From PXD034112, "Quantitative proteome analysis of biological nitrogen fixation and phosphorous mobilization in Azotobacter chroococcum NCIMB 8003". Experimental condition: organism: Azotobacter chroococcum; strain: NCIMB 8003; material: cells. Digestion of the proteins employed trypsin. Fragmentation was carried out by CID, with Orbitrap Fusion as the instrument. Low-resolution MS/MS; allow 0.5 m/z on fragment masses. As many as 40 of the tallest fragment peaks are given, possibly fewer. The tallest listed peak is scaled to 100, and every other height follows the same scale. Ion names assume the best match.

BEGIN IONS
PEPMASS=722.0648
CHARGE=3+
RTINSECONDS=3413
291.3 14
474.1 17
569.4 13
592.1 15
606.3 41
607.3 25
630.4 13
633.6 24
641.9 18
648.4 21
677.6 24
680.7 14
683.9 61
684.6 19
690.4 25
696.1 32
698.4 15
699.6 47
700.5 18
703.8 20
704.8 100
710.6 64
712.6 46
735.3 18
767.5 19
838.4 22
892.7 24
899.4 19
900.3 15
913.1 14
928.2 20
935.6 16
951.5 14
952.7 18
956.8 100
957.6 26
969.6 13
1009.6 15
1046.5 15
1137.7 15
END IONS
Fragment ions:
630.4	y6
767.5	y7 +H
838.4	y8 +A
951.5	y9 +I
1137.7	y11 +GE
569.4	y11^2+
633.6	y12^2+ +K
892.7	y17^2+
928.2	y18^2+ +A
956.8	y19^2+ +G
683.9	y20^3+ +H
899.4	b9
699.6	b14^2+
1009.6	b20^2+
Assignment: DHGANGAYIKGEIAHVSALLK (99%)
Mods: none; Chemical formula: C96H154N28O29; Calculated monoisotopic mass: 2163.1437 Da; Intensity explained: 38%; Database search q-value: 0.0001; Residues the ladder does not order: N5-I9, G11-E12, V16-L20